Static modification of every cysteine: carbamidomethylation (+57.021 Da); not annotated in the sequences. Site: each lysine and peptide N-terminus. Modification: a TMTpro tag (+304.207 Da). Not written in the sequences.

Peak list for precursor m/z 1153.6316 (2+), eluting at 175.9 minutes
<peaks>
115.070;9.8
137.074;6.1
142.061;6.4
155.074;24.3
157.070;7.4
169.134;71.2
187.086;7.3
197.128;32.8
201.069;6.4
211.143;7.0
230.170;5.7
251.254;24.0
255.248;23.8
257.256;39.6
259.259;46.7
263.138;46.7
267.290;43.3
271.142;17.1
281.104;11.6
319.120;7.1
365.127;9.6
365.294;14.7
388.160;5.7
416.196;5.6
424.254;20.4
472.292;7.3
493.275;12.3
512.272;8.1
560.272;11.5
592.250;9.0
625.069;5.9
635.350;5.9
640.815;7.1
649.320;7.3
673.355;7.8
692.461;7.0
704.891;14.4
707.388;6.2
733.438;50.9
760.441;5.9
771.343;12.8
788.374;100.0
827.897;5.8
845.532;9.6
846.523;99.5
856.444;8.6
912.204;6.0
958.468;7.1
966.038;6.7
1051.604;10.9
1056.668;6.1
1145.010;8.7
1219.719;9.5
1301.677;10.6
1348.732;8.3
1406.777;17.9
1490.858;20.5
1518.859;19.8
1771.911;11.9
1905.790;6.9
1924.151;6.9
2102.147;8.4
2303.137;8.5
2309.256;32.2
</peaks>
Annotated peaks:
187.086	y1-18
365.127	y2
424.254	internal-PVLN
560.272	internal-PIYEG
592.250	y4
673.355	internal-PIYEGI
733.438	b4
771.343	y6-17
788.374	y6
846.523	b5
958.468	y8
1056.668	b7
1219.719	b8
1518.859	b11
2102.147	b16
Suggested sequence: ESLVLPIYEGIPVLNCW
P(correct): 90%
Modifications: only the fixed ones
Theoretical neutral mass: 2305.2353 Da
Error: +5.8 ppm
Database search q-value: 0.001
Termini: one end was not made by the enzyme
Residues whose order the peaks leave open: E1-V4, P6-I7, G10-I11, P12-V13, L14-N15

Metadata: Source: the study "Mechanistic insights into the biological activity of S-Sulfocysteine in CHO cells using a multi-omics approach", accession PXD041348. The analysed material came from Cricetulus griseus. Recorded for this sample: run type: fraction series; strain: CHO-K1 GS; material: cells; extract: tryptic peptides, high pH reversed-phase fraction; fraction: fraction 3. Enzyme: trypsin. Acquisition instrument: timsTOF Pro.